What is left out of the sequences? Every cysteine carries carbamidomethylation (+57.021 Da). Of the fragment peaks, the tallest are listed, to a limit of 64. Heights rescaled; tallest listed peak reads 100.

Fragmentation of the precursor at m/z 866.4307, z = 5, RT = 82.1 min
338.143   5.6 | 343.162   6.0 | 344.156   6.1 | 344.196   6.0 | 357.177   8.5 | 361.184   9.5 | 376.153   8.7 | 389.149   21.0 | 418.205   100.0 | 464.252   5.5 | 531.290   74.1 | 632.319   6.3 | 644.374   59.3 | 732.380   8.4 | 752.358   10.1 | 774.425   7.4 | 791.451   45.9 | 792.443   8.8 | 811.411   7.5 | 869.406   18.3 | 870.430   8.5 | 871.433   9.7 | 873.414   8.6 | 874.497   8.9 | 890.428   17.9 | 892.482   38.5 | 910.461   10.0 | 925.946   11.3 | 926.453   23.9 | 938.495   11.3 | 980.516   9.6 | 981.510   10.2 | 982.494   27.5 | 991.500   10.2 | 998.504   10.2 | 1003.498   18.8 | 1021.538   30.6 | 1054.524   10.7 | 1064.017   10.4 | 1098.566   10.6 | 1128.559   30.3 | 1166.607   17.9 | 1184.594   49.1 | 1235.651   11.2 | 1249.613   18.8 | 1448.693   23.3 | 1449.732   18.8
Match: MQEVSHEEIVDRFHLLYQLENGSWTVYETFLLGRGE selected as M+3 [possible]; else MQEVSHEEIVDRFHLLYQLEN(+0.98)GSWTVYETFLLGRGE selected as M+2 [unlikely]; else MQEVSHEEIVDRFHLLYQ(+0.98)LENGSWTVYETFLLGRGE selected as M+2 [unlikely]
Deamidation and a 13C precursor both add about 1 Da.
Source protein: Putative phosphoesterase YjcG (yjcG, O31629)
Species: Bacillus subtilis
Peak annotations under the best match: 344.156 [y(3)-NH3], 357.177 [QEV internal], 361.184 [y(3)], 389.149 [b(3)], 418.205 [y(4)], 531.290 [y(5)], 644.374 [y(6)], 774.425 [y(7)-NH3], 791.451 [y(7)], 869.406 [b(14)(2+)], 892.482 [y(8)], 925.946 [b(15)(2+)], 926.453 [b(15)(2+)+i], 982.494 [b(16)(2+)], 1021.538 [y(9)], 1064.017 [b(17)(2+)], 1184.594 [y(10)]

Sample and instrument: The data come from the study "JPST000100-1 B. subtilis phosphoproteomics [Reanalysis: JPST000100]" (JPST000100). The sample was prepared from Bacillus subtilis. Experimental condition: extract: phosphopeptide enrichment. Proteolysis was carried out with trypsin. Acquisition was done on TripleTOF 5600.